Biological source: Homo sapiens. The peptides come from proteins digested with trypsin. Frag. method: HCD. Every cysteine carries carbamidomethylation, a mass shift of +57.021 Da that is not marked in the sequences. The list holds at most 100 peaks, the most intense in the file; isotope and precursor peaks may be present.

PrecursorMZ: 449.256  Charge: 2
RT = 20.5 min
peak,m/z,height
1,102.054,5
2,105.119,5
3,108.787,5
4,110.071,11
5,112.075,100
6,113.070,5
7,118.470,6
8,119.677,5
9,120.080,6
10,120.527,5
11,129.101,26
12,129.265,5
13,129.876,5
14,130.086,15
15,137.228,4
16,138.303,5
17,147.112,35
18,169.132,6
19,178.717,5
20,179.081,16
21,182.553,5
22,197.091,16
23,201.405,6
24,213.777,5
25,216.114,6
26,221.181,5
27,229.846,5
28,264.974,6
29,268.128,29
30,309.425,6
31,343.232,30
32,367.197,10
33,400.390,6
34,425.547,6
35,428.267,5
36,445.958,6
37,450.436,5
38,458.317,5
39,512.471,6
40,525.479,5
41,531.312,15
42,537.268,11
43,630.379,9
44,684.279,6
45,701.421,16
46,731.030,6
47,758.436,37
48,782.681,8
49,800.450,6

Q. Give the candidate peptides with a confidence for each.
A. (ac)-PGAVSTPVK, confident, 99%

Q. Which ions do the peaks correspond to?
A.
- a(1), 112.075
- y(1)-H2O, 129.101
- y(1)-NH3, 130.086
- y(1), 147.112
- b(2)-H2O, 179.081
- b(2), 197.091
- b(3), 268.128
- y(3), 343.232
- b(4), 367.197
- y(5), 531.312
- b(6)-H2O, 537.268
- y(6), 630.379
- y(7), 701.421
- y(8), 758.436